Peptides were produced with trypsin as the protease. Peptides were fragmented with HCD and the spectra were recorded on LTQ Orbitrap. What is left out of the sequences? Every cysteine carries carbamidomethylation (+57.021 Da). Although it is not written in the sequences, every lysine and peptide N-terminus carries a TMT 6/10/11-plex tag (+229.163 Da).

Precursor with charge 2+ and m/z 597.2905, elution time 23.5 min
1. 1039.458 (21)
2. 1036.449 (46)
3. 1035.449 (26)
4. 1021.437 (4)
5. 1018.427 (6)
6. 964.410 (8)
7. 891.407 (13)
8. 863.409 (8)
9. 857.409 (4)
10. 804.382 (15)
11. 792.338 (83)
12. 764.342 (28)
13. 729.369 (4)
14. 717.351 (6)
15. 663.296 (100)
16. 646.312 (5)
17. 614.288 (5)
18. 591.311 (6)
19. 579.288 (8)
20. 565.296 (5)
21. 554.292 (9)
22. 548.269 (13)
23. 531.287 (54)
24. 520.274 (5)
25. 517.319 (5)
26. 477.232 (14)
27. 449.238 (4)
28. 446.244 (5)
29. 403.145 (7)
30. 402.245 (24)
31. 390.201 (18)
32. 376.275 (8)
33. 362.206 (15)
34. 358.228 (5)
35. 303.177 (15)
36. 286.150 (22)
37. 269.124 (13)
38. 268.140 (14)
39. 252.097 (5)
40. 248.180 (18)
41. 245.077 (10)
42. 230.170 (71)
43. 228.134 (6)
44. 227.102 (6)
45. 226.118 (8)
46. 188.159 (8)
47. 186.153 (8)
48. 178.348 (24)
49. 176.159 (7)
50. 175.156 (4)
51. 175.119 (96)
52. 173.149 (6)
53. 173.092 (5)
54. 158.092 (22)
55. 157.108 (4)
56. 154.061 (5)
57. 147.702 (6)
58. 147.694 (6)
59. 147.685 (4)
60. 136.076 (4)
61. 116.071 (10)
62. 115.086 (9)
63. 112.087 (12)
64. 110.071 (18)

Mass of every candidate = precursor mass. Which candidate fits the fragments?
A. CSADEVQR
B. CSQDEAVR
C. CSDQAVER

It's A: CSADEVQR.

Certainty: 99%
Fragment ions: 663.296 is b4; 175.119 is y1; 792.338 is b5; 230.170 is intact tag; 531.287 is y4; 764.342 is a5; 402.245 is y3; 286.150 is y2-NH3; 158.092 is y1-NH3; 390.201 is b1; 804.382 is y7; 303.177 is y2; 362.206 is a1; 477.232 is b2; 891.407 is b6; 548.269 is b3; 112.087 is R-NH3 immonium; 245.077 is DE internal; 863.409 is a6; 403.145 is SADE internal; 228.134 is VQ internal; 717.351 is y6; 520.274 is a3; 646.312 is y5; 157.108 is y1-H2O; 449.238 is a2